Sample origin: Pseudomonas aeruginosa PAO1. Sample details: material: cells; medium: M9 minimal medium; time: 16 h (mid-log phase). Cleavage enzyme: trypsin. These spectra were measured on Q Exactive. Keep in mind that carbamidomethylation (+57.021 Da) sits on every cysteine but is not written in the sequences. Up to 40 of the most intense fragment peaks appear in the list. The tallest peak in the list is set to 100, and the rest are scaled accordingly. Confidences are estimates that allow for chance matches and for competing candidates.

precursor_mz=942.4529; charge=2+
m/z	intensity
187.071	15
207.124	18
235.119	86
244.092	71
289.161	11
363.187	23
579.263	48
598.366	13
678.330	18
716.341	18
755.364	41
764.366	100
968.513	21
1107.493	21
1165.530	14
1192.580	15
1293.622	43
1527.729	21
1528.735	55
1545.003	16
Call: DAGLPHTSAEQVVTDSEK (very high)
Mods: none
Formula: C78H126N22O32
Calculated mass: 1882.8908 Da
Bond coverage: 9 of 17
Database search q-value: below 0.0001
Source protein: Translation initiation factor IF-2 (infB, Q9HV55)
Residues: 26-43
Residues the ladder does not order: D1-A2, P5-H6, S8-Q11, T14-D15, S16-K18
Fragment assignments: {"363.187": "y3", "579.263": "y5", "678.330": "y6", "1192.580": "y11", "1293.622": "y12", "1527.729": "y14", "764.366": "y14^2", "187.071": "b2", "244.092": "b3", "1107.493": "b11", "755.364": "y14-18^2", "207.124": "internal PH-28", "235.119": "internal PH"}